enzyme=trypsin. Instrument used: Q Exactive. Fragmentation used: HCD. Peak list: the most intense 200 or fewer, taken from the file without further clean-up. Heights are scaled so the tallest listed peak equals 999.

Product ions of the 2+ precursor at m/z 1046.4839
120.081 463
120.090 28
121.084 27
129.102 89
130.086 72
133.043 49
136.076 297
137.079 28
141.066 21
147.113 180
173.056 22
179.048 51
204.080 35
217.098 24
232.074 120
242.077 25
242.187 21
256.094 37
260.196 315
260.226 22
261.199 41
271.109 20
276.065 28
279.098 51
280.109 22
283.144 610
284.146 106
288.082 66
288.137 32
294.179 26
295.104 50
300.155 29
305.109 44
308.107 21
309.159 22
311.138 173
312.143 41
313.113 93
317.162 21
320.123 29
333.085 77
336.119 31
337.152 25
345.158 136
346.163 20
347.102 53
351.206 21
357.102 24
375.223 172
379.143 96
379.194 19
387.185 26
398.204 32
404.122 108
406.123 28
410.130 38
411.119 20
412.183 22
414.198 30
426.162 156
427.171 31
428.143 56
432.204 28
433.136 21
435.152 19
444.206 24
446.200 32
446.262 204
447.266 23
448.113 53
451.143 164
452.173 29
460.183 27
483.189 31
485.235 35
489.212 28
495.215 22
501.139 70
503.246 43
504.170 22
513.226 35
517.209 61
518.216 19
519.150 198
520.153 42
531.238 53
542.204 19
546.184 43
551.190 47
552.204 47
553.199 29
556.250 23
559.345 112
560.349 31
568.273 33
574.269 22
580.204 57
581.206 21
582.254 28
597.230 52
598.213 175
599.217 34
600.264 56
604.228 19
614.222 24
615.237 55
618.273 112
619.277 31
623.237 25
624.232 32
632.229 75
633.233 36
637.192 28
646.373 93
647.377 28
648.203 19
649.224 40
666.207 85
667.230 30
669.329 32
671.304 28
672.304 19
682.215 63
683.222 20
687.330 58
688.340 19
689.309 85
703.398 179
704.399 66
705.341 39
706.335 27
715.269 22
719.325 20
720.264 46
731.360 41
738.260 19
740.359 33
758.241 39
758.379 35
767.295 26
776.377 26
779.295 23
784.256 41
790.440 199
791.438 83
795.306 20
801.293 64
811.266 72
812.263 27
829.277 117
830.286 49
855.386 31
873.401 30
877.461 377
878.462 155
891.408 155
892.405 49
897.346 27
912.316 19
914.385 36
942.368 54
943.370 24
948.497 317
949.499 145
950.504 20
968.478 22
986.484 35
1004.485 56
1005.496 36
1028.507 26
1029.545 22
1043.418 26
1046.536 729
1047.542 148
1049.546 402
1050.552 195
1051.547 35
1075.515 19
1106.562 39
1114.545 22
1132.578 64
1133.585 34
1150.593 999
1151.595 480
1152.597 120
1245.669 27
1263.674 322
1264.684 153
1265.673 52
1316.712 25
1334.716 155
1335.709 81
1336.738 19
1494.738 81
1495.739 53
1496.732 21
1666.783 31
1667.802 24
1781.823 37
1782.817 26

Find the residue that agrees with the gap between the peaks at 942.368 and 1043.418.
The match is threonine (T): gap 101.050, residue mass 101.048.

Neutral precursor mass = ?
Taking the proton mass 1.00728 off the m/z and then multiplying by 2 gives 2090.953 Da.

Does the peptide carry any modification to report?
Yes (deamidation on N3 and carbamidomethylation on C6).

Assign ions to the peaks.
147.113 = y_1 +K, 260.196 = y_2 +I, 375.223 = y_3 +D, 446.262 = y_4 +A, 559.345 = y_5 +L, 646.373 = y_6 +S, 703.398 = y_7 +G, 790.440 = y_8 +S, 877.461 = y_9 +S, 948.497 = y_10 +A, 1049.546 = y_11 +T, 1150.593 = y_12 +T, 1263.674 = y_13 +I, 1334.716 = y_14 +A, 1494.738 = y_15 +C(cam), 1666.783 = y_17 +GD, 1781.823 = y_18 +N(deam), 891.408 = y_18++, 311.138 = b_2 +FY, 426.162 = b_3 +N(deam), 483.189 = b_4 +G, 598.213 = b_5 +D, 758.241 = b_6 +C(cam), 829.277 = b_7 +A, 942.368 = b_8 +I, 1043.418 = b_9 +T, 129.102 = y_1-H2O, 130.086 = y_1-NH3, 242.187 = y_2-H2O, 1132.578 = y_12-H2O, 1245.669 = y_13-H2O, 1316.712 = y_14-H2O, 580.204 = b_5-H2O, 811.266 = b_7-H2O, 283.144 = a_2, 173.056 = internal-N(deam)G, 204.080 = internal-C(cam)A-CO, 232.074 = internal-C(cam)A, 276.065 = internal-DC(cam), 279.098 = internal-YN(deam), 288.082 = internal-N(deam)GD, 300.155 = internal-LAD, 333.085 = internal-GDC(cam), 336.119 = internal-YN(deam)G, 345.158 = internal-C(cam)AI, 347.102 = internal-DC(cam)A, 387.185 = internal-SLAD, 404.122 = internal-GDC(cam)A, 448.113 = internal-N(deam)GDC(cam), 451.143 = internal-YN(deam)GD, 460.183 = internal-DC(cam)AI, 120.081 = immonium F, 133.043 = immonium C(cam), 136.076 = immonium Y, 121.084 = immonium F isotope, 137.079 = immonium Y isotope, 261.199 = y_2 isotope, 284.146 = a_2 isotope, 312.143 = b_2 isotope, 346.163 = internal-C(cam)AI isotope, 447.266 = y_4 isotope, 560.349 = y_5 isotope, 581.206 = b_5-H2O isotope, 599.217 = b_5 isotope, 647.377 = y_6 isotope, 704.399 = y_7 isotope, 791.438 = y_8 isotope, 812.263 = b_7-H2O isotope, 830.286 = b_7 isotope, 878.462 = y_9 isotope, 943.370 = b_8 isotope, 949.499 = y_10 isotope, 950.504 = y_10 2nd isotope, 1050.552 = y_11 isotope, 1051.547 = y_11 2nd isotope, 1133.585 = y_12-H2O isotope, 1151.595 = y_12 isotope, 1152.597 = y_12 2nd isotope, 1264.684 = y_13 isotope, 1335.709 = y_14 isotope, 1495.739 = y_15 isotope, 1496.732 = y_15 2nd isotope, 1782.817 = y_18 isotope

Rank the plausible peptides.
FYN(deam)GDC(cam)AITTASSGSLADIK 0.99